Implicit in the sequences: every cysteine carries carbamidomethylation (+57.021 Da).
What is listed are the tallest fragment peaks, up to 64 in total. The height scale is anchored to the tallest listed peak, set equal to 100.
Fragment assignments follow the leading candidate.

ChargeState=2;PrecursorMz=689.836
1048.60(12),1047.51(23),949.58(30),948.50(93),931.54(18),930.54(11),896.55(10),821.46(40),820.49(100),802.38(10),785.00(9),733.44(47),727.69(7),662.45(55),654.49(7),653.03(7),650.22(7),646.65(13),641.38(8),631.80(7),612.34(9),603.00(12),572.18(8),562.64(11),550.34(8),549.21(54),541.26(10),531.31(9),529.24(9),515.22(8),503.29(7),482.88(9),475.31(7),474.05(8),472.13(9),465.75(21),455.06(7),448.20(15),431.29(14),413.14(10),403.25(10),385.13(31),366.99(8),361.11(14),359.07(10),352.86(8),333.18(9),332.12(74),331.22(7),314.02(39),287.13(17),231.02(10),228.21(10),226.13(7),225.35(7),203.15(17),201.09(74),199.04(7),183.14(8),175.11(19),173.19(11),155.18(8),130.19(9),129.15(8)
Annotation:
175.11,y1 +R
361.11,y3 +AD
448.20,y4 +S
549.21,y5 +T
662.45,y6 +L
733.44,y7 +A
820.49,y8 +S
948.50,y9 +Q
1047.51,y10 +V
201.09,b2 +EA
332.12,b3 +M
431.29,b4 +V
931.54,b9
930.54,y9-H2O
515.22,y10-H2O^2
183.14,b2-H2O
314.02,b3-H2O
413.14,b4-H2O
541.26,b5-H2O
173.19,a2
403.25,a4
531.31,a5 or y5-H2O
802.38,y8-H2O or a8
550.34,y5 iso1
821.46,y8 iso1
949.58,y9 iso1
1048.60,y10 iso1
Best match: EAMVQSALTSADR (confident)
Mods: none
Molecular formula: C55H95N17O22S
Share of listed intensity explained: 69%
Bonds covered: 10 of 12
From protein: 4-hydroxy-3-methylbut-2-en-1-yl diphosphate synthase (flavodoxin) (ispG, A0A2N9AUL0)
Location: 207-219
Stretches of unproven order: E1-A2, A11-D12

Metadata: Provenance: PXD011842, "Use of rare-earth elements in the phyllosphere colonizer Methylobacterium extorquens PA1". The sample derives from Methylorubrum extorquens PA1. Recorded for this sample: strain: PA1; material: bacterial cells. Cleavage enzyme: trypsin. Acquisition details: instrument Orbitrap Fusion, fragmentation HCD. The fragment scans are low resolution (about ±0.5 m/z).